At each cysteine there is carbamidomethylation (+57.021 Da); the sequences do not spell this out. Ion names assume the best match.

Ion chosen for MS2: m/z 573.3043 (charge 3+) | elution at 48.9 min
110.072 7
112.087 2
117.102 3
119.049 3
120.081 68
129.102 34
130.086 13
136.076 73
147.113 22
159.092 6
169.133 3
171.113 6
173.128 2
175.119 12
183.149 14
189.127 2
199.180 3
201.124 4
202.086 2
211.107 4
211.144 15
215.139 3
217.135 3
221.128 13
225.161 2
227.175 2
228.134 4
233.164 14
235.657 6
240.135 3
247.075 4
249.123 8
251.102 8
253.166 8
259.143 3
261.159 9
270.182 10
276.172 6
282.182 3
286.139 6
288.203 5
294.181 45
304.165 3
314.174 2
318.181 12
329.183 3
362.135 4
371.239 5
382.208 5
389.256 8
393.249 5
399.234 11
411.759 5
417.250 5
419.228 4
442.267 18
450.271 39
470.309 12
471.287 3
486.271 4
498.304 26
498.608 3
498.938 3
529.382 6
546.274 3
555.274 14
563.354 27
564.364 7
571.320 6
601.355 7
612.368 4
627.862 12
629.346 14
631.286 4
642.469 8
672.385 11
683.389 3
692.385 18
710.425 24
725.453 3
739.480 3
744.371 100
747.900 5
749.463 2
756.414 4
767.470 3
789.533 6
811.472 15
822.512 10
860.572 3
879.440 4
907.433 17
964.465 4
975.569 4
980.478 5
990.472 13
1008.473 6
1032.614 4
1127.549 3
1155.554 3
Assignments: 147.113 (y1 +K), 294.181 (y2 +F), 393.249 (y3 +V), 450.271 (y4 +G), 563.354 (y5 +I), 282.182 (y5²⁺), 710.425 (y6 +F), 811.472 (y7 +T), 399.234 (b3 +IRE), 498.304 (b4 +V), 629.346 (b5 +M), 744.371 (b6 +D), 907.433 (b7 +Y), 1008.473 (b8 +T), 1155.554 (b9 +F), 129.102 (y1-H2O), 130.086 (y1-NH3), 276.172 (y2-H2O), 253.166 (b2-NH3), 382.208 (b3-NH3), 990.472 (b8-H2O), 371.239 (a3), 470.309 (a4), 879.440 (a7), 1127.549 (a9), 171.113 (internal-IG), 221.128 (internal-TF-CO), 233.164 (internal-FI-CO), 247.075 (internal-MD), 249.123 (internal-TF), 261.159 (internal-FI), 270.182 (internal-IGV), 304.165 (internal-GVF), 318.181 (internal-FIG), 417.250 (internal-FIGV), 419.228 (internal-TFIG), 112.087 (R-NH3 immonium), 120.081 (F immonium), 136.076 (Y immonium)
Call: IREVMDYTFIGVFK
Confidence in the match: 99%
Close rivals: none found
PTMs: none | Precursor mass error: +0.1 ppm | Explained intensity: 67% | Backbone bonds with an ion: 11 of 13 | Order not shown by the fragments: I1-E3

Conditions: Sample conditions: run type: standard. How were the ions fragmented? By HCD. The sample consists of synthetic peptides.